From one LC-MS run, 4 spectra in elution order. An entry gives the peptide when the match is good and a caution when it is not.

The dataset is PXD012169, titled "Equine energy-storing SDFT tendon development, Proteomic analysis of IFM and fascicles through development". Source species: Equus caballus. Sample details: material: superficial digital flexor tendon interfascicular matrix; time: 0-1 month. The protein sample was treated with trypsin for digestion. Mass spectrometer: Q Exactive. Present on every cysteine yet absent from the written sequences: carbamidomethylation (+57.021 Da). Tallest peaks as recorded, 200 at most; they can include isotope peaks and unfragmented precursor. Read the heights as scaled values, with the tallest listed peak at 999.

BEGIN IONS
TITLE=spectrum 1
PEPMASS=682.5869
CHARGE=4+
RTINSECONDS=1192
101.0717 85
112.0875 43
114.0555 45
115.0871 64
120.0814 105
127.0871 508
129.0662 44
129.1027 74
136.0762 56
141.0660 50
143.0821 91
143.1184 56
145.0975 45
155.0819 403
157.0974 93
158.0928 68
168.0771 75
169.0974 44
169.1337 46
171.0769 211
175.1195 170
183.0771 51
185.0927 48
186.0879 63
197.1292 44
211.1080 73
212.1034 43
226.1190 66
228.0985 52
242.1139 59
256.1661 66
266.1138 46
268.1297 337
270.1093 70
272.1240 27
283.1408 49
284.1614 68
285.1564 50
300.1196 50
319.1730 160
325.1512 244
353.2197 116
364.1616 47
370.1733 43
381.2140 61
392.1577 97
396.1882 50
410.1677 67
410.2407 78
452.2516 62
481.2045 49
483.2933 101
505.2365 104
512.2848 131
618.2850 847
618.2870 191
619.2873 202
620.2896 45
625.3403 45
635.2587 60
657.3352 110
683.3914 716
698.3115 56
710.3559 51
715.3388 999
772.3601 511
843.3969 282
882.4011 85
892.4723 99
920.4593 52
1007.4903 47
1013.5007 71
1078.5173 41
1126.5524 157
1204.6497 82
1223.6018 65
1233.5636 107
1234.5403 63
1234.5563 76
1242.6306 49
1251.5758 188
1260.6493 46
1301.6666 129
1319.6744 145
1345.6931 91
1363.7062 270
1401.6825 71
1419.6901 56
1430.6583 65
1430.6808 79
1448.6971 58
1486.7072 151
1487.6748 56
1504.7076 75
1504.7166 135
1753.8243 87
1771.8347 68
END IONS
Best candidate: QGPSGASGERGPP[+15.9949]GPVGPP[+15.9949]GLAGPP[+15.9949]GESGR [unlikely]
Peak assignments: 101.07 -> a1+; 112.09 -> Imm-R-NH3; 127.09 -> internal GP-CO; 129.07 -> internal GA; 129.10 -> internal VG-CO; 143.08 -> internal P[+15.9949]G-CO; 155.08 -> internal GP; 157.10 -> internal VG; 158.09 -> a2+; 168.08 -> b2-H2O+; 169.13 -> internal PV-CO; 171.08 -> internal P[+15.9949]G; 175.12 -> y1+; 185.09 -> internal PS; 186.09 -> b2+; 197.13 -> internal PV; 211.11 -> internal PP[+15.9949]; 226.12 -> internal AGP; 242.11 -> internal GPS; 266.11 -> b3-NH3+; 268.13 -> internal GPP[+15.9949]; 283.14 -> b3+; 284.16 -> internal P[+15.9949]GL; 300.12 -> internal P[+15.9949]GE; 319.17 -> y3+; 325.15 -> internal GPP[+15.9949]G; 370.17 -> b4+; 381.21 -> internal PP[+15.9949]GL; 410.17 -> b5-NH3+; 452.25 -> internal PP[+15.9949]GLA; 481.20 -> b6-NH3+; 505.24 -> y5+; 618.29 -> y6+; 619.29 -> y6+ M+1; 620.29 -> y6+ M+2; 698.31 -> y7-NH3+; 715.34 -> y7+; 772.36 -> y8+; 843.40 -> y9+; 1013.50 -> y11+; 1126.55 -> y12+; 1223.60 -> y13+; 1233.56 -> b14-H2O+; 1234.54 -> b14-NH3+; 1234.56 -> b14-H2O+ M+1; 1251.58 -> b14+; 1430.66 -> b16-NH3+; 1486.71 -> b17-H2O+; 1504.72 -> b17+; 1753.82 -> b20-H2O+; 1771.83 -> b20+

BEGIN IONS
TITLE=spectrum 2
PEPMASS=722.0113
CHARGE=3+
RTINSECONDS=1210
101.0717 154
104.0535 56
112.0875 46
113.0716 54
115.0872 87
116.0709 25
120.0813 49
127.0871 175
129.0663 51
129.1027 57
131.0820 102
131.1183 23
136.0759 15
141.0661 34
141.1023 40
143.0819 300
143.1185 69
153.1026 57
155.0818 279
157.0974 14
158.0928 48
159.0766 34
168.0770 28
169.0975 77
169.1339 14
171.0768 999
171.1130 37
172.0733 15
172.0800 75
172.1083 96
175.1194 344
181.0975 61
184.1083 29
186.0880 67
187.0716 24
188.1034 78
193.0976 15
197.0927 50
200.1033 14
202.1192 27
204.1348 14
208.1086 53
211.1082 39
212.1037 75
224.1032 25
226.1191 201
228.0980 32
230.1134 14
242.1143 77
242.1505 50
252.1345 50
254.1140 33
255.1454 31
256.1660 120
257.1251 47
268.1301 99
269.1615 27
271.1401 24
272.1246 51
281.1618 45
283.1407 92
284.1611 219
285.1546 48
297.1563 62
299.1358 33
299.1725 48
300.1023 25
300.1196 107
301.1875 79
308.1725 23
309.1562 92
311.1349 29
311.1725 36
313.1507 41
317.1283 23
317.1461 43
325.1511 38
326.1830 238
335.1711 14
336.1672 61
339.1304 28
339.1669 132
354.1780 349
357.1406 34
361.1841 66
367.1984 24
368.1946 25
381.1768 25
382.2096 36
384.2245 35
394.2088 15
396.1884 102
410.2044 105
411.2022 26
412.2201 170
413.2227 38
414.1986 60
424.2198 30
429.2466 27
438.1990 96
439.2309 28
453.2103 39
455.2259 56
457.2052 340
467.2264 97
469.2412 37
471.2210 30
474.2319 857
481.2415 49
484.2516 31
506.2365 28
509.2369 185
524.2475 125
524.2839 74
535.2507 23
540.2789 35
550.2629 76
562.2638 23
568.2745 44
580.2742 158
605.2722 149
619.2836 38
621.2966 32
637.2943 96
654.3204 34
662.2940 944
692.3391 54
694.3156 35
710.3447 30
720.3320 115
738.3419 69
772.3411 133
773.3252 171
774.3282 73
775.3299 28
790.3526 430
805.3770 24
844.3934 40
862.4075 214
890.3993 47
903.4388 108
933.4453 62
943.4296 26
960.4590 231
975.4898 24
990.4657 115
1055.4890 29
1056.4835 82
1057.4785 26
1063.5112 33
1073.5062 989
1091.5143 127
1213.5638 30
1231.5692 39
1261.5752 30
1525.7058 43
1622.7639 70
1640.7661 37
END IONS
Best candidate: GPAGAP[+15.9949]GP[+15.9949]PGAAGTP[+15.9949]GLQGMP[+15.9949]GER [possible]; or GPAGAP[+15.9949]GPP[+15.9949]GAAGTP[+15.9949]GLQGMP[+15.9949]GER [unlikely]
Peak assignments for the leading candidate: 101.07 -> Imm-Q; 104.05 -> Imm-M; 112.09 -> Imm-R-NH3; 115.09 -> internal AA-CO; 127.09 -> a2+; 129.07 -> internal AG; 131.08 -> internal GT-CO; 141.07 -> internal GT-H2O; 141.10 -> internal PA-CO; 143.08 -> internal AA; 143.12 -> internal GL-CO; 155.08 -> b2+; 158.09 -> y1-NH3+; 159.08 -> internal GT; 169.10 -> internal PA; 171.08 -> internal P[+15.9949]G; 171.11 -> internal GL; 172.08 -> internal P[+15.9949]G M+1; 175.12 -> y1+; 181.10 -> y3++; 186.09 -> internal QG; 187.07 -> internal GE; 200.10 -> internal AGA; 208.11 -> b3-H2O+; 211.11 -> internal P[+15.9949]P; 212.10 -> internal AGT-H2O; 226.12 -> b3+; 230.11 -> internal AGT; 242.11 -> internal GAP[+15.9949]; 242.15 -> internal LQ; 254.11 -> internal GTP[+15.9949]-H2O; 255.15 -> a4+; 257.13 -> internal GAAG; 268.13 -> internal GP[+15.9949]P; 272.12 -> internal GTP[+15.9949]; 283.14 -> b4+; 284.16 -> internal P[+15.9949]GL; 297.16 -> internal PAGA; 299.14 -> internal GAP[+15.9949]G; 299.17 -> internal GLQ; 300.12 -> internal P[+15.9949]GE; 313.15 -> internal AGAP[+15.9949]; 317.13 -> internal QGM; 325.15 -> internal GP[+15.9949]PG; 326.18 -> a5+; 336.17 -> b5-H2O+; 339.17 -> internal P[+15.9949]PGA; 354.18 -> b5+; 361.18 -> y3+; 381.18 -> internal P[+15.9949]GP[+15.9949]P; 410.20 -> internal PAGAP[+15.9949]; 411.20 -> internal PAGAP[+15.9949] M+1; 412.22 -> internal P[+15.9949]GLQ; 413.22 -> internal P[+15.9949]GLQ M+1; 438.20 -> internal P[+15.9949]GP[+15.9949]PG; 439.23 -> a6+; 455.23 -> internal PGAAGT; 457.21 -> y4-NH3+; 467.23 -> b6+; 469.24 -> internal P[+15.9949]GLQG; 474.23 -> y4+; 506.24 -> b7-H2O+; 509.24 -> internal P[+15.9949]GP[+15.9949]PGA; 524.25 -> b7+; 605.27 -> y5+; 619.28 -> b8-H2O+; 637.29 -> b8+; 662.29 -> y6+; 772.34 -> y7-H2O+; 773.33 -> y7-NH3+; 774.33 -> y7-NH3+ M+1; 775.33 -> y7-NH3+ M+2; 790.35 -> y7+; 844.39 -> b11-H2O+; 862.41 -> b11+; 903.44 -> y8+; 933.45 -> b12+; 943.43 -> y9-NH3+; 960.46 -> y9+; 990.47 -> b13+; 1055.49 -> y10-H2O+; 1056.48 -> y10-NH3+; 1057.48 -> y10-NH3+ M+1; 1063.51 -> a14+; 1073.51 -> y10+; 1091.51 -> b14+; 1213.56 -> y12-H2O+; 1231.57 -> y12+; 1261.58 -> b16+; 1622.76 -> y17-H2O+; 1640.77 -> y17+

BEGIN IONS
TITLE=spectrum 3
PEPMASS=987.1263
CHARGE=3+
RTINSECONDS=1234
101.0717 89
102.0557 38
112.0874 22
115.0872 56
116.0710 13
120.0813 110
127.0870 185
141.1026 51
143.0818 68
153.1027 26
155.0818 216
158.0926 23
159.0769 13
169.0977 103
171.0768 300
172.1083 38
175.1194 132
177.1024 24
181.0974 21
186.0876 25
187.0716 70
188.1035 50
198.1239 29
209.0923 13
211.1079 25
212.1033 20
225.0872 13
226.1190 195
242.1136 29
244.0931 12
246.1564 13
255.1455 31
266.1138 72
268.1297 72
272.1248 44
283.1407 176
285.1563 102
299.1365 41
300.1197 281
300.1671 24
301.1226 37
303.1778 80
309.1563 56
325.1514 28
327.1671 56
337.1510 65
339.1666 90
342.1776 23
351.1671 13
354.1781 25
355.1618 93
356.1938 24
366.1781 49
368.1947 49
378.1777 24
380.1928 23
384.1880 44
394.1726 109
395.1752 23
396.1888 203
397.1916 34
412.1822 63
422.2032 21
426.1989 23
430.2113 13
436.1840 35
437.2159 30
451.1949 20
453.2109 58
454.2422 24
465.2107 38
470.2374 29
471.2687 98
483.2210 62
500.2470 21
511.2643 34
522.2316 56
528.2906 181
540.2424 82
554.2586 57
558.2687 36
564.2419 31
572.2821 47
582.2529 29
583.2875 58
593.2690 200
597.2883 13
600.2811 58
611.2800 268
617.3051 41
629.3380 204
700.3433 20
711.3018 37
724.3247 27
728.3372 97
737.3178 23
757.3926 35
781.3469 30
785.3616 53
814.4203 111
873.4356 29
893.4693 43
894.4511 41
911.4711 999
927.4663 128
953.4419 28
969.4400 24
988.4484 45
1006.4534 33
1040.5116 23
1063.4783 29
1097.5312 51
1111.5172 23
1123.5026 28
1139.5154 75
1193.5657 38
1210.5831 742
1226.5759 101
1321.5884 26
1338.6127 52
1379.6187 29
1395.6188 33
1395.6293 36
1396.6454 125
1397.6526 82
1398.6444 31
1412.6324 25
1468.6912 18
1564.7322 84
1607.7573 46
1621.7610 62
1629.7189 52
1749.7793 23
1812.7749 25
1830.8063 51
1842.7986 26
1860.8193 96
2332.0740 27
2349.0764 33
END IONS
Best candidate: GPP[+15.9949]GASGAP[+15.9949]GPQGFQGPAGEP[+15.9949]GEPGQTGPAGAR [likely]
Peak assignments: 101.07 -> Imm-Q; 102.06 -> Imm-E; 112.09 -> Imm-R-NH3; 120.08 -> Imm-F; 127.09 -> a2+; 141.10 -> internal PA-CO; 143.08 -> internal P[+15.9949]G-CO; 155.08 -> b2+; 158.09 -> y1-NH3+; 159.08 -> internal AS; 169.10 -> internal PA; 171.08 -> internal P[+15.9949]G; 175.12 -> y1+; 186.09 -> internal QG; 187.07 -> internal GE; 198.12 -> internal PQ-CO; 211.11 -> internal PP[+15.9949]; 226.12 -> internal PQ; 242.11 -> internal P[+15.9949]GA; 246.16 -> y2+; 268.13 -> b3+; 283.14 -> internal GPQ; 299.14 -> internal GAP[+15.9949]G; 300.12 -> internal GEP[+15.9949]; 301.12 -> internal GEP[+15.9949] M+1; 303.18 -> y3+; 325.15 -> b4+; 327.17 -> internal TGPA; 339.17 -> internal PP[+15.9949]GA; 354.18 -> internal QGPA; 355.16 -> internal PAGE; 368.19 -> a5+; 378.18 -> b5-H2O+; 384.19 -> internal PGQT; 396.19 -> b5+; 397.19 -> b5+ M+1; 412.18 -> internal EPGQ; 426.20 -> internal PP[+15.9949]GAS; 430.21 -> internal PQGF; 453.21 -> internal P[+15.9949]GPQG; 454.24 -> y5-NH3+; 465.21 -> b6-H2O+; 471.27 -> y5+; 483.22 -> b6+; 511.26 -> y6-NH3+; 522.23 -> b7-H2O+; 528.29 -> y6+; 540.24 -> b7+; 558.27 -> internal PQGFQ; 582.25 -> internal P[+15.9949]GEPGQ; 583.29 -> a8+; 593.27 -> b8-H2O+; 597.29 -> y13-NH3++; 600.28 -> internal P[+15.9949]GPQGF; 611.28 -> b8+; 629.34 -> y7+; 724.32 -> b9+; 757.39 -> y8+; 781.35 -> b10+; 814.42 -> y9+; 894.45 -> y10-NH3+; 911.47 -> y10+; 1006.45 -> b12+; 1040.51 -> y11+; 1063.48 -> b13+; 1097.53 -> y12+; 1321.59 -> b15-NH3+; 1338.61 -> b15+; 1379.62 -> y15-NH3+; 1395.63 -> b16+; 1396.65 -> y15+; 1397.65 -> y15+ M+1; 1398.64 -> y15+ M+2; 1564.73 -> y17+; 1621.76 -> y18+; 1749.78 -> b20+; 2332.07 -> y25-NH3+; 2349.08 -> y25+

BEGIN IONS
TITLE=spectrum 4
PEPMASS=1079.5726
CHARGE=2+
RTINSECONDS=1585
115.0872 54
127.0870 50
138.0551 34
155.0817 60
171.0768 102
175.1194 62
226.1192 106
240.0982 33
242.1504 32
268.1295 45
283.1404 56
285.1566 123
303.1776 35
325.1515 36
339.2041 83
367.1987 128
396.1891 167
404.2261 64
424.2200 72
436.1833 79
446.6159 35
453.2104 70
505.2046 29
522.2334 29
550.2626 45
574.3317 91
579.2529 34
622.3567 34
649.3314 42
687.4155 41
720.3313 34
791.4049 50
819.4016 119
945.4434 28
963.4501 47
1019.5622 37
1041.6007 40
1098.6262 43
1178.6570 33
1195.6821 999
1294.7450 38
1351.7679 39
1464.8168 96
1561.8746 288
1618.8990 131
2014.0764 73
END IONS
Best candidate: GSP[+15.9949]GPQGPP[+15.9949]GVPGPSGLIGITGAR [likely]
Peak assignments: 127.09 -> internal GP-CO; 155.08 -> internal GP; 171.08 -> internal P[+15.9949]G; 175.12 -> y1+; 226.12 -> internal PQ; 240.10 -> b3-H2O+; 268.13 -> internal P[+15.9949]GP; 283.14 -> internal GPQ; 303.18 -> y3+; 325.15 -> internal GPP[+15.9949]G; 367.20 -> internal PP[+15.9949]GV; 396.19 -> internal P[+15.9949]GPQ; 404.23 -> y4+; 424.22 -> internal P[+15.9949]GVPG; 453.21 -> internal P[+15.9949]GPQG; 522.23 -> b6-H2O+; 550.26 -> internal P[+15.9949]GPQGP; 574.33 -> y6+; 579.25 -> b7-H2O+; 687.42 -> y7+; 945.44 -> b11-H2O+; 963.45 -> b11+; 1041.60 -> y11+; 1098.63 -> y12+; 1178.66 -> y13-NH3+; 1195.68 -> y13+; 1294.75 -> y14+; 1351.77 -> y15+; 1464.82 -> y16+; 1561.87 -> y17+; 1618.90 -> y18+; 2014.08 -> y22+